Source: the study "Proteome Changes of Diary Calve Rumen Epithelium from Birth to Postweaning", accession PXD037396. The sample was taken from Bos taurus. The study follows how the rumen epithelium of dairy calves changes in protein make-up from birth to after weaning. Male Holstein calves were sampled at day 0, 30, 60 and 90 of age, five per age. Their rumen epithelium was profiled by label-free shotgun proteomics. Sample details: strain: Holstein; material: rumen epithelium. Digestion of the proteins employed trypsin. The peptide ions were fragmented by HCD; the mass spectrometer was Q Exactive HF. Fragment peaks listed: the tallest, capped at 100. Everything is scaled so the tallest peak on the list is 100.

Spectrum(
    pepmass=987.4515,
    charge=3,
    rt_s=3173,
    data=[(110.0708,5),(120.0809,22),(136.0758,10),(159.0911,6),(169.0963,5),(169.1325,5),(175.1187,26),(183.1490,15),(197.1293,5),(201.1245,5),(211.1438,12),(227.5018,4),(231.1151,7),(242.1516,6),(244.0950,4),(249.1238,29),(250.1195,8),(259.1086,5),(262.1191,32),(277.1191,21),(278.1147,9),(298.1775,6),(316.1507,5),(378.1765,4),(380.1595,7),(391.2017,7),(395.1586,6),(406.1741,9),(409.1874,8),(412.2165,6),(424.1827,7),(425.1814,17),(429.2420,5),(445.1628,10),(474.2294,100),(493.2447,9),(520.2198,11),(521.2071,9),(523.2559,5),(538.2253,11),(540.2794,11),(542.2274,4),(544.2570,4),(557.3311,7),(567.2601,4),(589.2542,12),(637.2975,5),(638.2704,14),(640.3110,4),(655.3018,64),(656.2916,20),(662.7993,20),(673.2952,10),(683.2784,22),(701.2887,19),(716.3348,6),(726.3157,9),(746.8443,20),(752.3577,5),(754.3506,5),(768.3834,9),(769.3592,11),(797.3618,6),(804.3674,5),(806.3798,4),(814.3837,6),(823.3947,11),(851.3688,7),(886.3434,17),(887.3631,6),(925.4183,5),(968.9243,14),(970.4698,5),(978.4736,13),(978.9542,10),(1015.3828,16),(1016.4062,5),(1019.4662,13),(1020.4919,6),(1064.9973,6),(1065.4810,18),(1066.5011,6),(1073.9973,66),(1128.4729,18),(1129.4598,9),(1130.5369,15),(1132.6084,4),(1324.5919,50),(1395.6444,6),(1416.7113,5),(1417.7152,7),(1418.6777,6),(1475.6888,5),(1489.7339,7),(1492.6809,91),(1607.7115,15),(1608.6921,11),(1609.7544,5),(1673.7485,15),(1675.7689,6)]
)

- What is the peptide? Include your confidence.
  EFFNYLPLSNQDPAPVLEC(cam)HDPSDR - very strong, 99%

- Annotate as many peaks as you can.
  {"imm. H": 110.0708, "imm. F": 120.0809, "imm. Y": 136.0758, "int PA": 169.0963, "int PV-CO": 169.1325, "y1": 175.1187, "int LP-CO": 183.1490, "int PV": 197.1293, "int LS": 201.1245, "int LP": 211.1438, "a2": 249.1238, "int NY-CO": 250.1195, "b2-H2O": 259.1086, "int FN": 262.1191, "b2": 277.1191, "int NY": 278.1147, "int PLS": 298.1775, "b3-H2O": 406.1741, "int FFN": 409.1874, "int PLSN": 412.2165, "b3": 424.1827, "int FNY": 425.1814, "y4": 474.2294, "b4-H2O": 520.2198, "b4-NH3": 521.2071, "b4": 538.2253, "int PLSNQ": 540.2794, "y5": 589.2542, "int PLSNQD": 655.3018, "y11++": 662.7993, "a5": 673.2952, "b5-H2O": 683.2784, "b5": 701.2887, "y6": 726.3157, "y13++": 746.8443, "y14++": 804.3674, "b6": 814.3837, "y7": 886.3434, "y16++": 925.4183, "y17++": 968.9243, "y8": 1015.3828, "y19-H2O++": 1064.9973, "y19-NH3++": 1065.4810, "y19++": 1073.9973, "y9": 1128.4729, "y20++": 1130.5369, "y11": 1324.5919, "y12": 1395.6444, "y13": 1492.6809, "y14": 1607.7115}

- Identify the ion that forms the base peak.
  The peak at m/z 474.2294 is y4: the last 4 residues (PSDR), charge 1+.